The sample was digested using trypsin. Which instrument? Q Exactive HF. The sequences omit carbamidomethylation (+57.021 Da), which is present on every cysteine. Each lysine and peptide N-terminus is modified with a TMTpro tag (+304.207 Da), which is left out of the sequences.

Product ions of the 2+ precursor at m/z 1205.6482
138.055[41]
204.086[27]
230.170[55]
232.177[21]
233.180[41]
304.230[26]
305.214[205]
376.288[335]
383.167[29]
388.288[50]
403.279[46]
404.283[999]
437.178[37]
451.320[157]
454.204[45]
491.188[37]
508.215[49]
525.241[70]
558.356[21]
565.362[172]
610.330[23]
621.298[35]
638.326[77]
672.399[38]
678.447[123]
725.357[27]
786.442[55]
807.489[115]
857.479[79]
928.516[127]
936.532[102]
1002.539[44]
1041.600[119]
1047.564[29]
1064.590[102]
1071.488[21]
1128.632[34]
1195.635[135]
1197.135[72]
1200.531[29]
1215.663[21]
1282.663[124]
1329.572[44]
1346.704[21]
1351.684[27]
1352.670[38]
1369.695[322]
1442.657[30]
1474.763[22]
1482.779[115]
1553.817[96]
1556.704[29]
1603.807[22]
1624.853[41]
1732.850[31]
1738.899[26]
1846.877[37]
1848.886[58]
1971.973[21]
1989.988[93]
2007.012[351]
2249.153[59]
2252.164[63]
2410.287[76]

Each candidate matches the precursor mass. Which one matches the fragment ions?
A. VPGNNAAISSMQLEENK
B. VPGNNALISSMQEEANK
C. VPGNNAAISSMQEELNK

C, VPGNNAAISSMQEELNK. Matched b and y ion counts: 23 for A, 11 for B and 27 for C.

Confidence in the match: 99%
Interpreted peaks: 305.214 tag ion, 376.288 a(1), 383.167 int(PGNN), 404.283 b(1), 451.320 y(1), 454.204 int(PGNNA), 525.241 int(PGNNAA), 558.356 b(3), 565.362 y(2), 672.399 b(4), 678.447 y(3), 786.442 b(5), 807.489 y(4), 857.479 b(6), 928.516 b(7), 936.532 y(5), 1041.600 b(8), 1047.564 y(6)-NH3, 1064.590 y(6), 1128.632 b(9), 1195.635 y(7), 1197.135 p-NH3(2+), 1215.663 b(10), 1282.663 y(8), 1346.704 b(11), 1351.684 y(9)-H2O, 1352.670 y(9)-NH3, 1369.695 y(9), 1474.763 b(12), 1482.779 y(10), 1553.817 y(11), 1603.807 b(13), 1624.853 y(12), 1732.850 b(14), 1738.899 y(13), 1989.988 y(16)-NH3, 2007.012 y(16), 2410.287 p